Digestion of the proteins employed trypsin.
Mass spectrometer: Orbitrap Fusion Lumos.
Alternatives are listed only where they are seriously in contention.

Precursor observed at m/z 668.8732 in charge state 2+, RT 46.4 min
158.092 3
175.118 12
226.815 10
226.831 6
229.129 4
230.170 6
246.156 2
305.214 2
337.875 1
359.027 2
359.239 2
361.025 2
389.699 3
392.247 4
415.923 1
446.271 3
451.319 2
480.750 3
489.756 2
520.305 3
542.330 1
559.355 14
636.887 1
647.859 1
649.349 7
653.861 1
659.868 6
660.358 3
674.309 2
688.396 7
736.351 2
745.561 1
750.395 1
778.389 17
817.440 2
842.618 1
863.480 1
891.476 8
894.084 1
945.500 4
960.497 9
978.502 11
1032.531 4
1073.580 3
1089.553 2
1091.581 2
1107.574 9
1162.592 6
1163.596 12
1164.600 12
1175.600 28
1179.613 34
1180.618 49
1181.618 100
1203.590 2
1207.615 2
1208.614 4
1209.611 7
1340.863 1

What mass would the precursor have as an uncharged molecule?
Neutral mass: 1335.732 Da; formula: (m/z − 1.00728) × 2.

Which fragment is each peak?
* 175.118 = y1 +R
* 246.156 = y2 +A
* 359.239 = y3 +I
* 446.271 = y4 +S
* 559.355 = y5 +L
* 688.396 = y6 +E
* 817.440 = y7 +E
* 945.500 = y8 +Q
* 392.247 = b1 +[+304.2071]-S
* 520.305 = b2 +Q
* 649.349 = b3 +E
* 778.389 = b4 +E
* 891.476 = b5 +L
* 978.502 = b6 +S
* 1091.581 = b7 +I
* 158.092 = y1-NH3
* 229.129 = y2-NH3
* 542.330 = y5-NH3
* 960.497 = b6-H2O
* 1073.580 = b7-H2O
* 750.395 = a4
* 863.480 = a5
* 659.868 = parent-H2O^2+
* 660.358 = parent-NH3^2+
* 305.214 = intact tag

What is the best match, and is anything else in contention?
[+304.2071]-SQEELSIAR
Estimated probability: 0.99

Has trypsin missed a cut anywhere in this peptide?
No site was missed.

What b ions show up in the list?
b1, b2, b3, b4, b5, b6 and b7.

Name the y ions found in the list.
y1, y2, y3, y4, y5, y6, y7 and y8.

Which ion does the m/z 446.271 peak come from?
At m/z 446.271: y4, corresponding to the last 4 residues (SIAR), charge 1+.